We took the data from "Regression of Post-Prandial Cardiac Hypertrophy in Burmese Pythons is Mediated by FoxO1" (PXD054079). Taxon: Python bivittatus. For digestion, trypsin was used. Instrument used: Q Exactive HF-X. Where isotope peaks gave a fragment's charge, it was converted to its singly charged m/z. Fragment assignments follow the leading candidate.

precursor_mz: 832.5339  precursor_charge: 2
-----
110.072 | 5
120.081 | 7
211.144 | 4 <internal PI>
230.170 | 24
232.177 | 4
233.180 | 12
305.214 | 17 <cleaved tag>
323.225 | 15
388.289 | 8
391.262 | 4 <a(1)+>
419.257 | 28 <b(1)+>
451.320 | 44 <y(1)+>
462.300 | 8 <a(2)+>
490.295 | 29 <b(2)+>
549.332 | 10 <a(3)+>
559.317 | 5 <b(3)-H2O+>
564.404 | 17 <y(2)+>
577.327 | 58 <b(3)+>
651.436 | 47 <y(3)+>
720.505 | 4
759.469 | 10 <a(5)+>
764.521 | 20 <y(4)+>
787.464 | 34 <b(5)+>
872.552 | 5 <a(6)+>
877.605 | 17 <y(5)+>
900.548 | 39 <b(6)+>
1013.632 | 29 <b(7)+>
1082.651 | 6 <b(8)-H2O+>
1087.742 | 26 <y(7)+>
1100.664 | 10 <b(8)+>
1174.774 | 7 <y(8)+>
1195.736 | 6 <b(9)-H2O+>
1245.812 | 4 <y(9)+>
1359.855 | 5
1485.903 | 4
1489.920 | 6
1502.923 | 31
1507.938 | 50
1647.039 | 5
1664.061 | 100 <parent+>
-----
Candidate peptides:
- (+304.21)-NASPILISLK(+304.21): firm
Modifications: a TMTpro tag on the N-terminus and a TMTpro tag on K10 | Molecular formula: C64[13C]14H136N14[15N]4O20 | Theoretical neutral mass: 1663.0529 Da | Precursor error: +0.2 ppm | Bonds covered: 8 of 9 | Protein match: Coronin (CORO1A, A0A9F5MX17) | Residues: 384-393 | Organism: Python bivittatus